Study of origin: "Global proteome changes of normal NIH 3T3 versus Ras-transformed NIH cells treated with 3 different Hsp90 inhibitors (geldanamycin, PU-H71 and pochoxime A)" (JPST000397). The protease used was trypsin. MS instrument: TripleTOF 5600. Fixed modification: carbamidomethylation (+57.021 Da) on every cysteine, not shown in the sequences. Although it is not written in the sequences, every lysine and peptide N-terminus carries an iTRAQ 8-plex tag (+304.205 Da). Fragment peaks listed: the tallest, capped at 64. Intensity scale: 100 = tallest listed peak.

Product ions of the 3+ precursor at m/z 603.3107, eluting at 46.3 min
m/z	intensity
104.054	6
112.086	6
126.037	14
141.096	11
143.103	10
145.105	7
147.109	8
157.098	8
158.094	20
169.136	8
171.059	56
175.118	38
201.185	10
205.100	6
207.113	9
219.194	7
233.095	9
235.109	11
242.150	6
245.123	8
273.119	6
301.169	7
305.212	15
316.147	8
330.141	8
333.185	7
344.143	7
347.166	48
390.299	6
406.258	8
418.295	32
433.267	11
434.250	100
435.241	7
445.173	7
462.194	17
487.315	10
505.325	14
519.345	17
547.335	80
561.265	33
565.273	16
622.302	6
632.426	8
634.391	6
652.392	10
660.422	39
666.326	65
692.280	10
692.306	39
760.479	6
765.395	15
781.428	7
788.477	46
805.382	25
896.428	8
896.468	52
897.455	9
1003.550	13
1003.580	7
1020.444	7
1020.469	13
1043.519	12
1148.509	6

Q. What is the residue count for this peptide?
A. 13 residues.

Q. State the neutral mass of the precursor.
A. 1806.910 Da, found by subtracting 1.00728 from the m/z and multiplying the difference by 3.

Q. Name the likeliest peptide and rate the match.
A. LSFEDFVTMTASR
Certainty: very high

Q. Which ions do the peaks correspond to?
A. 175.118 = y1, 333.185 = y3, 565.273 = y5, 666.326 = y6, 765.395 = y7, 418.295 = b1, 505.325 = b2, 652.392 = b3, 781.428 = b4, 896.468 = b5, 1043.519 = b6, 158.094 = y1-NH3, 245.123 = y2-NH3, 487.315 = b2-H2O, 634.391 = b3-H2O, 390.299 = a1, 104.054 = immonium M, 112.086 = immonium R-NH3, 305.212 = whole tag

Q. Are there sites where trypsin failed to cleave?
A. No site was missed.

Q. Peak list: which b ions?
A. b1, b2, b3, b4, b5 and b6.

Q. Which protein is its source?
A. Peflin (Pef1, Q8BFY6), residues 261 to 273.